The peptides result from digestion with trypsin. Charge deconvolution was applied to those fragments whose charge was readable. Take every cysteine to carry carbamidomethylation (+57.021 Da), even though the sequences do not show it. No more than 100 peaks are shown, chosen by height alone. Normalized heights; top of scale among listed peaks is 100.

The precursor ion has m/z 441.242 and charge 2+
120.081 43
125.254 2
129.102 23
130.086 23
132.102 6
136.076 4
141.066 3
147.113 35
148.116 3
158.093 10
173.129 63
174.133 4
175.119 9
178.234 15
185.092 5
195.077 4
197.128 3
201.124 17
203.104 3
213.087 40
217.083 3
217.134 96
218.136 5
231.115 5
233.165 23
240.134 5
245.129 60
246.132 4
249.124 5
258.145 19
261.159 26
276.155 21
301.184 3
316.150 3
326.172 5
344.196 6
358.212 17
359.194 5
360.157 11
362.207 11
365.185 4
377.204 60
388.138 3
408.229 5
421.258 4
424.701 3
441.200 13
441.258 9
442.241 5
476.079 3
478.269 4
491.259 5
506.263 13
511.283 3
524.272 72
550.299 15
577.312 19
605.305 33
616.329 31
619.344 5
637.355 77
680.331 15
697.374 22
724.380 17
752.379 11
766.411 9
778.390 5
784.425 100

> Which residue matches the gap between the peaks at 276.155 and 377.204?
Gap of 101.049 observed, consistent with residue mass 101.048 for threonine (T).

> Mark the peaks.
147.113 (y_1), 276.155 (y_2), 377.204 (y_3), 524.272 (y_4), 637.355 (y_5), 784.425 (y_6), 245.129 (b_2), 358.212 (b_3), 129.102 (y_1-H2O), 130.086 (y_1-NH3), 258.145 (y_2-H2O), 359.194 (y_3-H2O), 506.263 (y_4-H2O), 619.344 (y_5-H2O), 766.411 (y_6-H2O), 217.134 (a_2), 231.115 (internal FT-H2O), 233.165 (internal FI-CO), 249.124 (internal FT), 261.159 (internal FI), 344.196 (internal IFT-H2O), 362.207 (internal IFT), 408.229 (internal FIF), 120.081 (Imm-F), 148.116 (y_1 isotope), 218.136 (a_2 isotope), 246.132 (b_2 isotope)

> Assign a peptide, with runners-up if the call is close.
#1 PFIFTEK	99%

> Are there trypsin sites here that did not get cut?
None were missed.

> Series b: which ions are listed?
b2 and b3.

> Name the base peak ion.
The ion y_6 accounts for m/z 784.425: the last 6 residues (FIFTEK), charge 1+.